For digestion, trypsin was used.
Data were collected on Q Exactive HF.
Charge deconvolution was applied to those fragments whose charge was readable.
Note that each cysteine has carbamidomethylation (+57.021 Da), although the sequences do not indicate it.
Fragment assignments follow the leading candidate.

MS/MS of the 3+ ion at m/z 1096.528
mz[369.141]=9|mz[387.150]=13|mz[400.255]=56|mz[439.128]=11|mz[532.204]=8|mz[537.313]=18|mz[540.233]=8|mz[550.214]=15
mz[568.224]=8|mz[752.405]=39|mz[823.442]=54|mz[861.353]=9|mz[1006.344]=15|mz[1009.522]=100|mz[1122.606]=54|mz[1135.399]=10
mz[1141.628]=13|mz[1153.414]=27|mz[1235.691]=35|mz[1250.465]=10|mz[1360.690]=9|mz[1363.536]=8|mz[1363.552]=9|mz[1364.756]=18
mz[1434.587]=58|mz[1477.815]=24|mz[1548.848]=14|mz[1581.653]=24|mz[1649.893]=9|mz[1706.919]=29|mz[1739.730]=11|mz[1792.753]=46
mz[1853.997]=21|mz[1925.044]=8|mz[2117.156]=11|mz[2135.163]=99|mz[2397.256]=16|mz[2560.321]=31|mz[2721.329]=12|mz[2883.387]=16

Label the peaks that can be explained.
400.255	y4
537.313	y5
752.405	y7
823.442	y8
1009.522	y9
1122.606	y10
1235.691	y11
1477.815	y13
1548.848	y14
1649.893	y15
1706.919	y16
1853.997	y17
2135.163	y20
1141.628	y21^2+
2397.256	y22
2560.321	y23
1360.690	y24^2+
568.224	b5
1006.344	b8
1153.414	b9
1250.465	b10
1363.552	b11
1434.587	b12
1581.653	b13
1739.730	b15
2117.156	y20-H2O
387.150	b4-H2O
550.214	b5-H2O
1135.399	b9-H2O
1792.753	b16-H2O
540.233	a5
439.128	int(CYD)

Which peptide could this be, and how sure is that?
SN[Deamidated]TTYCYDFPLAFGTALELLWASQHPGVK [very likely]

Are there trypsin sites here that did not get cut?
No site was missed.

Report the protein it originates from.
Acetyl-CoA carboxylase 1 (ACC1, Q38970), residues 1509 to 1537; it is shared, with other genes numbering 3.